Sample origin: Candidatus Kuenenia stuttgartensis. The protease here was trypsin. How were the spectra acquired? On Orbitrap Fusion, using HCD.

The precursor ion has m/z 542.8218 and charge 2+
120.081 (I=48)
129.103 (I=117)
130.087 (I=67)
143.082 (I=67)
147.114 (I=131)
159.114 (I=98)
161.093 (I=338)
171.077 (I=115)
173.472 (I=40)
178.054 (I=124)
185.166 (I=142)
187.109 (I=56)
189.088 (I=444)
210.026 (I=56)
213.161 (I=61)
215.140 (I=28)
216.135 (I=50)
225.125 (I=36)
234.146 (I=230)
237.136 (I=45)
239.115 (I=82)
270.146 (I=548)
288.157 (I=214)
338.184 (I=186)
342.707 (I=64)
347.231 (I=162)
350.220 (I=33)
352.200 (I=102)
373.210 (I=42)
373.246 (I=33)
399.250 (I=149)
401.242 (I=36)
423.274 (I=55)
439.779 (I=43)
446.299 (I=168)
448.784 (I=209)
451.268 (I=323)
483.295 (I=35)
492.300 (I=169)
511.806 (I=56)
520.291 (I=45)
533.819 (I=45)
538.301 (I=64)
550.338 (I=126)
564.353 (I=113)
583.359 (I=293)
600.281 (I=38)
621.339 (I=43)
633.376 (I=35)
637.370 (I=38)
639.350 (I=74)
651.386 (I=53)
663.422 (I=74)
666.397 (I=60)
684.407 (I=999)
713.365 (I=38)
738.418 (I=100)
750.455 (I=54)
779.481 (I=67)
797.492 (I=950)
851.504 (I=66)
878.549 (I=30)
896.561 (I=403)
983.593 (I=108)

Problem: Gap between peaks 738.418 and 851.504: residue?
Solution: With a residue mass of 113.084, leucine or isoleucine (L/I) matches the gap of 113.086.

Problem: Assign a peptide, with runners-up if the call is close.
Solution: TSVITHVLSK
Confidence: 99%

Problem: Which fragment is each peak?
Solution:
129.103	y1-H2O+
130.087	y1-NH3+
147.114	y1+
159.114	internal SV-CO
161.093	a2+
171.077	b2-H2O+
185.166	internal VI-CO
187.109	internal SV
189.088	b2+
213.161	internal VI
215.140	internal IT
216.135	y2-H2O+
234.146	y2+
237.136	internal HV
239.115	internal TH
270.146	b3-H2O+
288.157	b3+
338.184	internal THV
342.707	y6++
347.231	y3+
350.220	internal HVL
352.200	internal ITH
373.246	a4+
399.250	y7++
401.242	b4+
439.779	y8-H2O++
446.299	y4+
448.784	y8++
451.268	internal VITH
483.295	y9-H2O++
492.300	y9++
533.819	parent-H2O++
583.359	y5+
621.339	b6-H2O+
639.350	b6+
666.397	y6-H2O+
684.407	y6+
738.418	b7+
779.481	y7-H2O+
797.492	y7+
851.504	b8+
878.549	y8-H2O+
896.561	y8+
983.593	y9+

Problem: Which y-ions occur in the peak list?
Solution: y1, y2, y3, y4, y5, y6, y7, y8 and y9.

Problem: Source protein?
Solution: Elongation factor Tu (tufA, Q1Q123, Kuenenia stuttgartiensis), residues 29 to 38 (other genes whose proteins hold it: 1).

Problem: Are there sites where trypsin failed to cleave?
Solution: There are none.

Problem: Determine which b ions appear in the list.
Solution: b2, b3, b4, b6, b7 and b8.